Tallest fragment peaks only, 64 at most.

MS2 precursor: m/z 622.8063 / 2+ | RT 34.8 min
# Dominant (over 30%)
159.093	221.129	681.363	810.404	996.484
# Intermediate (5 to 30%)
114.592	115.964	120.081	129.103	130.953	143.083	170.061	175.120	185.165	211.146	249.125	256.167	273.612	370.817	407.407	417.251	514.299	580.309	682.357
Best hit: TFWETYLER (99%)
Formula: C59H81N13O17; Precursor mass error: +8.6 ppm; Share of listed intensity explained: 70%; Protein match: Aminoglycoside phosphotransferase (C3Y92_07840, A0A4P6HJU8); Order not fixed by the main ion series: T1-F2, L7-E8
Annotated peaks: y1 at 175.12; y3 at 417.25; y4 at 580.31; y5 at 681.36; y6 at 810.40; y7 at 996.48; b2 at 249.13; a2 at 221.13; imm. F at 120.08; imm. W at 159.09

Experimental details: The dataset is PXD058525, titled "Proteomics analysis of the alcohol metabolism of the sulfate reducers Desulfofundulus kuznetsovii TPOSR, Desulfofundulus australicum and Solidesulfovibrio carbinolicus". Experimental condition: material: cells; genotype: wild type; treatment: electron donor: ethanol; dose: 20 mM; medium: sulfate basal medium with cobalt and vitamin B12; time: mid-exponential phase. Digestion was done with trypsin. Fragmentation: HCD; instrument: Orbitrap Exploris 480.